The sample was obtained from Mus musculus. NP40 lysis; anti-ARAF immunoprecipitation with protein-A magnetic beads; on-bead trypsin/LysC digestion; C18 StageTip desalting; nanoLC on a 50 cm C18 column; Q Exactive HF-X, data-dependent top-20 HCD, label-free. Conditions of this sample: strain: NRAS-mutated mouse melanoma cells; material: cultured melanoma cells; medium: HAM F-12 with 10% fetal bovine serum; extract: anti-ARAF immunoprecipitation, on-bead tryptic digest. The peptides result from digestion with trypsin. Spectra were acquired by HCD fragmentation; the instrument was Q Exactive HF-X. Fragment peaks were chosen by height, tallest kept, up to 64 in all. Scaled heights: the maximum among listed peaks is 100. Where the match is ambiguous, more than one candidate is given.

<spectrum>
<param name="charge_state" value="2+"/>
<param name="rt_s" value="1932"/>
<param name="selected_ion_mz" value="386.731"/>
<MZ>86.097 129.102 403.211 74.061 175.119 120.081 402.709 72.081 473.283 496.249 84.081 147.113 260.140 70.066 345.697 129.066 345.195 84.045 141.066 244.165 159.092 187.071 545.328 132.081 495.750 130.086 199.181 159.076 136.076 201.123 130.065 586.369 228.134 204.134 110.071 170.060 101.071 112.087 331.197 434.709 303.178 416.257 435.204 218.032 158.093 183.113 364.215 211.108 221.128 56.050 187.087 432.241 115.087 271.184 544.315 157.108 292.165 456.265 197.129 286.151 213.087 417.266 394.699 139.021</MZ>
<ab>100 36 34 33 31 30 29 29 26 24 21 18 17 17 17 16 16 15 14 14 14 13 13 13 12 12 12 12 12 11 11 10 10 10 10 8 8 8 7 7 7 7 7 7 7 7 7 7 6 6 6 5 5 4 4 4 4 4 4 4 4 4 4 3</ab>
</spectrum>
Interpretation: LNLTSPK
Conf.: confident
Modifications: none; Intensity explained: 33%; Bond coverage: 5 of 6; Protein: Ankyrin repeat and KH domain containing 1 (Ankhd1, E9PUR0); Species: Mus musculus; Neutral mass: 771.447 Da
Peak identities: y1 = 147.113, y2 = 244.165, y3 = 331.197, y4 = 432.241, y5 = 545.328, b2 = 228.134, y1-H2O = 129.102, y1-NH3 = 130.086, b2-NH3 = 211.108, immonium P = 70.066, immonium T = 74.061, immonium K-NH3 = 84.081, immonium L/I = 86.097